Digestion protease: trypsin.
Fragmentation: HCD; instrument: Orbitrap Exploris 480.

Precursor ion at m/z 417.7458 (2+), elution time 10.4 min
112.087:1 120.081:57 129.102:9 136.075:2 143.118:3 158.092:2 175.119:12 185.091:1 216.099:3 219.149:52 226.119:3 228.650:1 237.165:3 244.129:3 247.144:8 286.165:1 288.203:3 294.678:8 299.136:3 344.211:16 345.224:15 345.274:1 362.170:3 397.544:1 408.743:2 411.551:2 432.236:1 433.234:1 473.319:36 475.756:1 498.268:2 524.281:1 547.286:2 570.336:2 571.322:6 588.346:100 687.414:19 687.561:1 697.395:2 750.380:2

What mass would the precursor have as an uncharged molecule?
833.477 Da, obtained as 2 × (m/z − 1.00728).

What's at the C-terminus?
Residue: arginine (R).

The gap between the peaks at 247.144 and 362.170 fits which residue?
The distance between the peaks is 115.026, which fits the residue mass of aspartate (D), 115.027.

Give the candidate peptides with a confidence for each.
  FVDKGLR | 0.99

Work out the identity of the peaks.
112.087: imm(R-NH3)
120.081: imm(F)
158.092: y1-NH3
175.119: y1
219.149: a2
228.650: y4-NH3(2+)
237.165: y4(2+)
244.129: int(DK)
247.144: b2
286.165: y5-NH3(2+)
288.203: y2
294.678: y5(2+)
344.211: y6(2+)
345.224: y3
362.170: b3
408.743: precursor-H2O(2+)
473.319: y4
547.286: b5
570.336: y5-H2O
571.322: y5-NH3
588.346: y5
687.414: y6

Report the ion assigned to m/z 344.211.
The m/z 344.211 peak is y6(2+), meaning the last 6 residues (VDKGLR), charge 2+.